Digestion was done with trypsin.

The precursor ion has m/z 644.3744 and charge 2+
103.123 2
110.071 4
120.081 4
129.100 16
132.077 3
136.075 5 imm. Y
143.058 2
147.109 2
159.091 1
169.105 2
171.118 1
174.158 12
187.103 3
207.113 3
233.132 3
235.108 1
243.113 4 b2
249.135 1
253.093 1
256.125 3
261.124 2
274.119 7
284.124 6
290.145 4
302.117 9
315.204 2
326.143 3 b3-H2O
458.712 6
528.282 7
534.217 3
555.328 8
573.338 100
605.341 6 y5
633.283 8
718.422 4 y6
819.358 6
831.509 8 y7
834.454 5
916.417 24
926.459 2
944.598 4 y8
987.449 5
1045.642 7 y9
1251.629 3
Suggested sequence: NQTIILPIYGR, probability 85%
Modifications: none | Calculated monoisotopic mass: 1286.7347 Da | Error: -0.3 ppm | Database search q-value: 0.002 | Neutral mass: 1286.734 Da